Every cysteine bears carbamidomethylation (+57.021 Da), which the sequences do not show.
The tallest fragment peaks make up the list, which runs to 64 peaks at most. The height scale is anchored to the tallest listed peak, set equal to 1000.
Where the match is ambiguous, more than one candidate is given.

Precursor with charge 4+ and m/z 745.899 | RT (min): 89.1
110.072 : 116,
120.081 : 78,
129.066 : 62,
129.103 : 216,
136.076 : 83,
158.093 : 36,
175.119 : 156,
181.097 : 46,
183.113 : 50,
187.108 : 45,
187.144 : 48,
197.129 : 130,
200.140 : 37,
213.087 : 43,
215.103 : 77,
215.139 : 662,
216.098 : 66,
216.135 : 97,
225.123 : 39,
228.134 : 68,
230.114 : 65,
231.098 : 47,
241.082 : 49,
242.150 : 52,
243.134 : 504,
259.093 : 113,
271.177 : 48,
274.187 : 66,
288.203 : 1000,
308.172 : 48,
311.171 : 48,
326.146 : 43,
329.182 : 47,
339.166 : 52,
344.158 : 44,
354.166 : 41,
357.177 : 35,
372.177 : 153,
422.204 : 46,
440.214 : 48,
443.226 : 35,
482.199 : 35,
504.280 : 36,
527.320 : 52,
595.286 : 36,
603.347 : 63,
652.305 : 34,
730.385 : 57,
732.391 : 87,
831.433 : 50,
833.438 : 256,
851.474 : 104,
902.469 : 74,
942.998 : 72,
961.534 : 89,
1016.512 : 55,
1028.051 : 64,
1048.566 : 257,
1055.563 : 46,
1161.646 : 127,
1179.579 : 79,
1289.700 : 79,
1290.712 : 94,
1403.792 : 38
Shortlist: {"IEELNTQVAVHSEQIQISKTEVTDLR": "90%"}
Matched intensity: 74%; Bond coverage: 12 of 25; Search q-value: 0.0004; Precursor neutral mass: 2979.567 Da; Order taken from the database: I1-E2, L4-I15, T23-D24
What each peak is: y1 at 175.119, y2 at 288.203, y4 at 504.280, y5 at 603.347, y6 at 732.391, y7 at 833.438, y8 at 961.534, y9 at 1048.566, y10 at 1161.646, y11 at 1289.700, b2 at 243.134, b3 at 372.177, y1-NH3 at 158.093, y2-NH3 at 271.177, b2-H2O at 225.123, b3-H2O at 354.166, a2 at 215.139, int. LN-CO at 200.140, int. TE-H2O at 213.087, int. NT at 216.098, int. SK at 216.135, int. LN at 228.134, int. TQ at 230.114, int. TE at 231.098, int. EE-H2O at 241.082, int. QI at 242.150, int. EE at 259.093, int. AVH at 308.172, int. LNT-H2O at 311.171, int. NTQ-H2O at 326.146, int. LNT at 329.182, int. ELN-H2O at 339.166, int. NTQ at 344.158, int. ELN at 357.177, int. NTQV at 443.226, int. HSEQ at 482.199, imm. H at 110.072, y11+i at 1290.712

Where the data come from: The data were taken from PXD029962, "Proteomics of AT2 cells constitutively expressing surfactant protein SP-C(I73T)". The sample comes from Mus musculus. The sample: strain: C57BL/6J; material: isolated lung alveolar type 2 cells; genotype: wild type (WT/CreERT). For digestion, trypsin was used. Instrument and fragmentation method: Q Exactive HF, HCD.